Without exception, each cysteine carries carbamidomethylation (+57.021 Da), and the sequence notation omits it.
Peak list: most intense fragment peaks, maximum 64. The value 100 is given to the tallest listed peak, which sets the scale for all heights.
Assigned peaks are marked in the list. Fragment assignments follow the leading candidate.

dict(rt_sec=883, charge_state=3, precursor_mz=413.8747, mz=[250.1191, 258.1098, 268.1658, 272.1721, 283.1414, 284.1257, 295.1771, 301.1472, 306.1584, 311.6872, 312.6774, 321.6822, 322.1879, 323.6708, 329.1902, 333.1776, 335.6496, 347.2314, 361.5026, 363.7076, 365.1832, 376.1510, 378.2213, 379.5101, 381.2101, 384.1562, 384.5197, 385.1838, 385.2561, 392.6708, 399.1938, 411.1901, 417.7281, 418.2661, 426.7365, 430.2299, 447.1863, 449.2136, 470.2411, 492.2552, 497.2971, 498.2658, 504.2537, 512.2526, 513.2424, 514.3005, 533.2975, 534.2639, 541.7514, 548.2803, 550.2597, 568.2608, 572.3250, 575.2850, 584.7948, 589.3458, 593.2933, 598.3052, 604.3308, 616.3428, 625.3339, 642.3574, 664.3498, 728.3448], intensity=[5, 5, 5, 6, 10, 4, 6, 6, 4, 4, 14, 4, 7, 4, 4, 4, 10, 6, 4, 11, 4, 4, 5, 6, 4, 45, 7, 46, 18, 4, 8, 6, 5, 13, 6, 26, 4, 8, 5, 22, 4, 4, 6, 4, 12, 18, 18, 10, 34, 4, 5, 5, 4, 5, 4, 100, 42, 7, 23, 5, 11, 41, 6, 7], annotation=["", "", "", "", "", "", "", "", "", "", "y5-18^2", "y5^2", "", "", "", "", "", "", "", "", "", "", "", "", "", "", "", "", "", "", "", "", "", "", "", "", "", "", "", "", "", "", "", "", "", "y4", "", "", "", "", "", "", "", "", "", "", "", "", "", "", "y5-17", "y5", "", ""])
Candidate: YDRYQIPER
Confidence in the match: likely
Alternative assignments: none found

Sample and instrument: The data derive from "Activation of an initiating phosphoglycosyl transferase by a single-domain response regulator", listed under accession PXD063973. The analysed material came from Myxococcus xanthus DK 1622. Sample details: strain: DK1622 background; material: cells. Proteins were proteolysed with trypsin. Spectra were recorded on Orbitrap Exploris 480 using HCD fragmentation.